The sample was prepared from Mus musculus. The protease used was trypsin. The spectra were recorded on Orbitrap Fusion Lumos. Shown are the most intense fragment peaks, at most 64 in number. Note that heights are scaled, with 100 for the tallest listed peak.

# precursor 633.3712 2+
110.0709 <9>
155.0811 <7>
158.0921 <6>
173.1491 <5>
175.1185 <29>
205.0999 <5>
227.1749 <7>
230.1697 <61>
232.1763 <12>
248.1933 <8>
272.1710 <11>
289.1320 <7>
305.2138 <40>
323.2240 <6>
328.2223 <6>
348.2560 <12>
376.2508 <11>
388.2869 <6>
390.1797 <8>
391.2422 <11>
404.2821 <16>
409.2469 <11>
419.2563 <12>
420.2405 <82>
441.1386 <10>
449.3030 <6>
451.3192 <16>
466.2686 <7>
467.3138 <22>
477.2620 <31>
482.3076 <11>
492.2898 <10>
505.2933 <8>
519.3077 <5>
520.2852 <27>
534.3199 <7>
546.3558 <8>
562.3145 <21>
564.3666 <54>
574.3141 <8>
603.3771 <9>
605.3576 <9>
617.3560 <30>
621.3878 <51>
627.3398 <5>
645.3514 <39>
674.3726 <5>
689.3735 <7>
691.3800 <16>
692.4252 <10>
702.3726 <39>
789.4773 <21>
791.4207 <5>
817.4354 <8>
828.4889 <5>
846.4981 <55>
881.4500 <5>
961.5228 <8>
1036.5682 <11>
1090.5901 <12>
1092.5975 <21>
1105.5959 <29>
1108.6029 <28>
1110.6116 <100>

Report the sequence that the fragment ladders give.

The precursor at m/z 633.3712 with charge 2+ has a neutral mass of 1264.728 Da.

y ladder, read from the C-terminal end, beginning with water plus a proton (19.018):
y1 451.3192: +432.3014 = K(+304.21)
y2 564.3666: +113.0474 = P(+15.99)
y3 621.3878: +57.0212 = G
y4 692.4252: +71.0374 = A
y5 789.4773: +97.0521 = P
y6 846.4981: +57.0208 = G
Mass difference, last y ion to MH+: 419.24 = D with the terminal +304.21

The b series is read from the N-terminus and starts from a proton (1.007):
b1 420.2405: +419.2332 = D with the terminal +304.21
b2 477.2620: +57.0215 = G
b3 574.3141: +97.0521 = P
b4 645.3514: +71.0373 = A
b5 702.3726: +57.0212 = G
Last b ion to whole peptide (MH+, less water): 545.35 = an unresolved gap

Assigned peptide [TMTpro]-DGPAGP[Oxidation]K[TMTpro], theoretical mass 1264.727 Da.

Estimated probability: 90%
Assigned peaks: whole tag at 305.2138; b1 at 420.2405; y1 at 451.3192; b2 at 477.2620; y2-H2O at 546.3558; y2 at 564.3666; b3 at 574.3141; y3-H2O at 603.3771; a4 at 617.3560; y3 at 621.3878; b4-H2O at 627.3398; b4 at 645.3514; y4 at 692.4252; b5 at 702.3726; y5 at 789.4773; y6 at 846.4981